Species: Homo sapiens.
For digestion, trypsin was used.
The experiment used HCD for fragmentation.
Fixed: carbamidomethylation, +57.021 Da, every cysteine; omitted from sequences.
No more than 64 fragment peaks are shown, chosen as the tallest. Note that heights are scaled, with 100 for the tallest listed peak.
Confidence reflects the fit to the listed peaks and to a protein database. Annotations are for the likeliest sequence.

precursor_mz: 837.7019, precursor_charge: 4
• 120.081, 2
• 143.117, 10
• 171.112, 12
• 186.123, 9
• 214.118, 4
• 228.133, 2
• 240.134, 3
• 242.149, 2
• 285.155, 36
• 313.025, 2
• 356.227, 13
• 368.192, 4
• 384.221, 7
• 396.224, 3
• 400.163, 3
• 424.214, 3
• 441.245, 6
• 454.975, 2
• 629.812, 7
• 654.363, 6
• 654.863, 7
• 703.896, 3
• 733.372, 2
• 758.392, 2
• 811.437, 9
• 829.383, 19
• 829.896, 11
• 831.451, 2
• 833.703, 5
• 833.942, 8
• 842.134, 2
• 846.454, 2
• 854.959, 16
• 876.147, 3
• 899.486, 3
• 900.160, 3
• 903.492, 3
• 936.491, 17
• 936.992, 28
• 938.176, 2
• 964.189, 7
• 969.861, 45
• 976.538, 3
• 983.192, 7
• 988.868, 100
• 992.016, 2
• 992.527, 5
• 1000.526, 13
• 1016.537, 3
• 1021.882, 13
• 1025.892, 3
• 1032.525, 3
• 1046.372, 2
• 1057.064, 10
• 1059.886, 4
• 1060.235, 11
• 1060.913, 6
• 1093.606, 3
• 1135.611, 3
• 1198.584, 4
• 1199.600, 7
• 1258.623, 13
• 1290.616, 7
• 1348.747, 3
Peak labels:
654.36,y11^2
703.90,y12^2
811.44,y14^2
854.96,y15^2
936.49,y16^2
1000.53,y17^2
1057.06,y18^2
842.13,y22^3
899.49,y24^3
969.86,y26^3
988.87,y27^3
1021.88,y28^3
1059.89,y29^3
171.11,b2
285.16,b3
384.22,b4
441.25,b5
1348.75,b14
976.54,y8-17
846.45,y15-17^2
992.02,y17-17^2
424.21,b5-17
143.12,a2
356.23,a4
186.12,internal-NV-28
214.12,internal-NV
228.13,internal-LN
242.15,internal-IQ
368.19,internal-NVGP
120.08,F immonium
654.86,y11^2 M+1
936.99,y16^2 M+1
Call: GLNVGPNATRVGVIQYSSQVQSVFPLRAFSR (prob. 0.90)
Formula: C149H239N45O43 | Precursor error: -3.4 ppm | Backbone bonds with an ion: 13 of 30 | Observed mass: 3346.778 Da